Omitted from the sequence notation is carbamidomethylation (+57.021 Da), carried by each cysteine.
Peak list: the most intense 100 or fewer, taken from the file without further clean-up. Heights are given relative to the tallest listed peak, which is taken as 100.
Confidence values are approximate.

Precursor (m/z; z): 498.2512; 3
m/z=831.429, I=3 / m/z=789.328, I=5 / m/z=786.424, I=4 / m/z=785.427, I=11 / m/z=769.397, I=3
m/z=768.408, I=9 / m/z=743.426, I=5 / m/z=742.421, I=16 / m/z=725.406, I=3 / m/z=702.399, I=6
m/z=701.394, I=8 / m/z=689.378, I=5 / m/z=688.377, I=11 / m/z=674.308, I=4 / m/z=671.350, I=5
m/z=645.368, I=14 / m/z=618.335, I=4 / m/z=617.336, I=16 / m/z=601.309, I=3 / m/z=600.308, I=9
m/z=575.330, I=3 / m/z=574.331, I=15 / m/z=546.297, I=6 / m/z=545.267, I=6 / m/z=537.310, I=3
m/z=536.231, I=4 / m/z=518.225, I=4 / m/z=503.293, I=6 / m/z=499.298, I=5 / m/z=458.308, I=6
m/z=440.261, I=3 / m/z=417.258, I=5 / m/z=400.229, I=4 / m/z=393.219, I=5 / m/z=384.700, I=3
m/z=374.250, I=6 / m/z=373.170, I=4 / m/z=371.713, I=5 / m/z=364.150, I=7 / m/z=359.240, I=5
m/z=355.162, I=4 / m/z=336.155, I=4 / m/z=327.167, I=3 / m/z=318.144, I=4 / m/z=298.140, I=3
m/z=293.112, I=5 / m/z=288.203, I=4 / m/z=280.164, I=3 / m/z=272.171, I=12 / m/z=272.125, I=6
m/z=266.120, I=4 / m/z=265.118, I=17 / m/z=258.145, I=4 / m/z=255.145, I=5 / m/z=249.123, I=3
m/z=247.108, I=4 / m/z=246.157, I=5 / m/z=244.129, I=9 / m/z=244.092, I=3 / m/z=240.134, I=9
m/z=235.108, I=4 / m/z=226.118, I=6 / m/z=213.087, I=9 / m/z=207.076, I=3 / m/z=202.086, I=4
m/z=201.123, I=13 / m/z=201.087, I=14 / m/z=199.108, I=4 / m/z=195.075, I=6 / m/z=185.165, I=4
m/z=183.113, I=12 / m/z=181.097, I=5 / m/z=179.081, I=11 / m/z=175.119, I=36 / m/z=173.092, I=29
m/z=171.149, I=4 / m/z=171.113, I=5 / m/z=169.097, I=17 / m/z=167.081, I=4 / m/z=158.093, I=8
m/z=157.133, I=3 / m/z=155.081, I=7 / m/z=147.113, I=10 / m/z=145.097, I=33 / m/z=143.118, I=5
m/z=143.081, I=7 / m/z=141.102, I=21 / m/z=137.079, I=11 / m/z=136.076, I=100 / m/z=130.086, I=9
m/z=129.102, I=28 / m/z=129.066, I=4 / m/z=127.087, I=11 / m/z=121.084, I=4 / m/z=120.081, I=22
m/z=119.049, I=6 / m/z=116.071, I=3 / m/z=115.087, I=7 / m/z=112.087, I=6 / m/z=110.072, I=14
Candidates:
1) TAAEYATPAAEK[Carbamyl]AR | 0.90
Chemical formula: C63H101N19O23
Monoisotopic mass: 1491.7318 Da
Error: -0.0 ppm
Cleavages seen: 11 of 13
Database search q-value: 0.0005
Precursor neutral mass: 1491.732 Da
Stretches of unproven order: T1-A2, A6-T7
Assigned peaks: y1+ +R 175.119, y2+ +A 246.157, y3+ +K[Carbamyl] 417.258, y4+ +E 546.297, y5+ +A 617.336, y6+ +A 688.377, y7+ +P 785.427, y7++ 393.219, b2+ +TA 173.092, b3+ +A 244.129, b4+ +E 373.170, b5+ +Y 536.231, y1-NH3+ 158.093, y3-NH3+ 400.229, y5-NH3+ 600.308, y6-NH3+ 671.350, y7-NH3+ 768.408, y7-NH3++ 384.700, b2-H2O+ 155.081, b3-H2O+ 226.118, b4-H2O+ 355.162, b5-H2O+ 518.225, a2+ 145.097, int PAA 240.134, int AAE 272.125, int YAT-H2O 318.144, int YAT 336.155, int AEY 364.150, immonium R-NH3 112.087, immonium Y 136.076, immonium Y 13C 137.079, y5-NH3+ 13C 601.309, y5+ 13C 618.335, y6+ 13C 689.378, y7+ 13C 786.424

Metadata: The protein sample was treated with trypsin for digestion. Fragmented by HCD.